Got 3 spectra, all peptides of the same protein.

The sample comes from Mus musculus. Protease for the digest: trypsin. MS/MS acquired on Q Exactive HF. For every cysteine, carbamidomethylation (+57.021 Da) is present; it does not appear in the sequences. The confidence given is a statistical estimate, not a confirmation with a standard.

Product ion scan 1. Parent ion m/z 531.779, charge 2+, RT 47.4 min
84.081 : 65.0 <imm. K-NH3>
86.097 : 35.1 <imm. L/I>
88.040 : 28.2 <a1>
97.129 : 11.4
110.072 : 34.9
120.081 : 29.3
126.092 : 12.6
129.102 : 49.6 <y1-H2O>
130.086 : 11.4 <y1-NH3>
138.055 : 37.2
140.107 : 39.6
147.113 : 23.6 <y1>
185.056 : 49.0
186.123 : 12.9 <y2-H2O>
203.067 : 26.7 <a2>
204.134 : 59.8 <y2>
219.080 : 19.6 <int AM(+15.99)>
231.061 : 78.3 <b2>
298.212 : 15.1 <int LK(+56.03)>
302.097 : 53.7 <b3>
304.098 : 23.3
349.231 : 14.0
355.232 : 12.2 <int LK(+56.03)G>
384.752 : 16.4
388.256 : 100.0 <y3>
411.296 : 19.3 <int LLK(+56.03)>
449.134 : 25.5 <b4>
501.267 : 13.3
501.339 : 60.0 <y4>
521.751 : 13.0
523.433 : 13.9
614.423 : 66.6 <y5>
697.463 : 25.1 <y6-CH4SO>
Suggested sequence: DDAM(+15.99)LLK(+56.03)GK
Confidence: probable, 90%

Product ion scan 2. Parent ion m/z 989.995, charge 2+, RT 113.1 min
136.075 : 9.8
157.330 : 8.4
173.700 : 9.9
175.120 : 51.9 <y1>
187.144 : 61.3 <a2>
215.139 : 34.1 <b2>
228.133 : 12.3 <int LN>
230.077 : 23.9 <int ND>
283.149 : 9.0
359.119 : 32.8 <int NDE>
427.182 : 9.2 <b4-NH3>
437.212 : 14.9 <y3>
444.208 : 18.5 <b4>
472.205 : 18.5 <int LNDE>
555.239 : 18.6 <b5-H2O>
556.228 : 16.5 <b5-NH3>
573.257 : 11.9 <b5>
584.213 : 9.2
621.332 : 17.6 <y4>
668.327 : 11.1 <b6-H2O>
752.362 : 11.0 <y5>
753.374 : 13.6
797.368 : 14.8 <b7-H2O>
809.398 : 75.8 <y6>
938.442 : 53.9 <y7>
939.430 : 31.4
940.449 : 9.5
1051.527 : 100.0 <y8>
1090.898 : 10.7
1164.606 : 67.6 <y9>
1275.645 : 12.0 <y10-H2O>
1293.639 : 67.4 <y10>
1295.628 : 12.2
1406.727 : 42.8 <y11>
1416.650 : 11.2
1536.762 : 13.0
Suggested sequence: TLNDELEIIEGMK(+56.03)FDR
Confidence: probable, 90%

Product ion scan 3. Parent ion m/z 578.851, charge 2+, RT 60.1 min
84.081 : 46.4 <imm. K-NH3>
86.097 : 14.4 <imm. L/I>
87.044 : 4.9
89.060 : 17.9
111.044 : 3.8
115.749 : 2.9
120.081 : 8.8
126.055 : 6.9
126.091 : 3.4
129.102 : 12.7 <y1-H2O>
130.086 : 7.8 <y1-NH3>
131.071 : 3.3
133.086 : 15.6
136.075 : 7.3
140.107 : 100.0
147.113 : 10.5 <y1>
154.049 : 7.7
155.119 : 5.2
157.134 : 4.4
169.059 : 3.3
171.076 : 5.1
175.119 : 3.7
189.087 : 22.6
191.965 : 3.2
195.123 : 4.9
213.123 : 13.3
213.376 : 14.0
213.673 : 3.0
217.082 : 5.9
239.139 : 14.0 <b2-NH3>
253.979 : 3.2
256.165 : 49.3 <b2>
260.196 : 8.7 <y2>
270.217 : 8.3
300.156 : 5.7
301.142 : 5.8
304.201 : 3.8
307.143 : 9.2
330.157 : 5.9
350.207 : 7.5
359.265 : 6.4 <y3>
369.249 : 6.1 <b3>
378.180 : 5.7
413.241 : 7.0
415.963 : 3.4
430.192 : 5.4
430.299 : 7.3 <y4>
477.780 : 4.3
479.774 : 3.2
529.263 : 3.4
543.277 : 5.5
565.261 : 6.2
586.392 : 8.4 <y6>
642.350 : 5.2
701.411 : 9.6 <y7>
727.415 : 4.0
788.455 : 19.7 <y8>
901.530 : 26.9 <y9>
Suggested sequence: AK(+56.03)LSDGVAVLK
Confidence: probable, 90%

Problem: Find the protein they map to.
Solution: 60 kDa heat shock protein, mitochondrial (Hspd1, P63038).

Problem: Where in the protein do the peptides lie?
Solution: TLNDELEIIEGMKFDR (206-221), DDAMLLKGK (353-361), AKLSDGVAVLK (395-405).

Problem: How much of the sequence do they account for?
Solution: The coverage comes to 36 of 573 residues, or 6%.